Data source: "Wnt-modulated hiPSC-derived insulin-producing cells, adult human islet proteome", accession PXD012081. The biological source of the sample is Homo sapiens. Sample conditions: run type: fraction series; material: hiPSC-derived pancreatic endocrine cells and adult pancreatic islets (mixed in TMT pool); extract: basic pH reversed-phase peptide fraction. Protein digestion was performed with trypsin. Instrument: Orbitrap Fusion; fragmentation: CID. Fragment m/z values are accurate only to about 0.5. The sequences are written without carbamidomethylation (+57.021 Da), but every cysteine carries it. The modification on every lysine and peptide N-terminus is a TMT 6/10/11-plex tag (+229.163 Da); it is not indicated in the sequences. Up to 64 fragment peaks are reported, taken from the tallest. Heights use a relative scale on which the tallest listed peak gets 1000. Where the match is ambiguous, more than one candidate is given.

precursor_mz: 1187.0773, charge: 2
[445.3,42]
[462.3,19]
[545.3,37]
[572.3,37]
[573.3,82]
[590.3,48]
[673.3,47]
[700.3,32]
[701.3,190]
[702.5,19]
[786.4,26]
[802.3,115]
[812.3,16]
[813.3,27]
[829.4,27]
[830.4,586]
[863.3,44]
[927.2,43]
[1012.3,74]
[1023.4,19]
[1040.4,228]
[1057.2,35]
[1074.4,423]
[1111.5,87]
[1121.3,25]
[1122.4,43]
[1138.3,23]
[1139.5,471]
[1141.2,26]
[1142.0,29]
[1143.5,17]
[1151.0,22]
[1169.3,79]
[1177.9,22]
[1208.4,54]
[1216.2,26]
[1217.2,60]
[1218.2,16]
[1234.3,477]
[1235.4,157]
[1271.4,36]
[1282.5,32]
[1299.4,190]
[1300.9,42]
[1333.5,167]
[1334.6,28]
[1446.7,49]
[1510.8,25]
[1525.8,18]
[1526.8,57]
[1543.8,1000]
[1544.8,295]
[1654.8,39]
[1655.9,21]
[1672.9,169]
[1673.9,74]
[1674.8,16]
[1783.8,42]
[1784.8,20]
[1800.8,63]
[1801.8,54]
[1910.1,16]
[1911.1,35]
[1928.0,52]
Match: SQQQEPLVCPNYQSYFR
Confidence: very strong
Error: -0.9 ppm | Share of listed intensity explained: 83% | Backbone bonds with an ion: 11 of 16 | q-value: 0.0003 | Measured neutral mass: 2372.140 Da | Residues the ladder does not order: S1-Q2, P10-N11, S14-R17
Fragment assignments: 572.3 (y4), 700.3 (y5), 863.3 (y6), 1074.4 (y8), 1234.3 (y9), 1333.5 (y10), 1446.7 (y11), 1543.8 (y12), 1672.9 (y13), 1800.8 (y14), 445.3 (b2), 573.3 (b3), 701.3 (b4), 830.4 (b5), 927.2 (b6), 1040.4 (b7), 1139.5 (b8), 1299.4 (b9), 1510.8 (b11), 1526.8 (y12-NH3), 1654.8 (y13-H2O), 812.3 (b5-H2O), 813.3 (b5-NH3), 1023.4 (b7-NH3), 1282.5 (b9-NH3), 545.3 (a3), 673.3 (a4), 802.3 (a5), 1111.5 (a8), 1177.9 (p-H2O^2), 1235.4 (y9+i), 1334.6 (y10+i), 1544.8 (y12+i), 1655.9 (y13-H2O+i)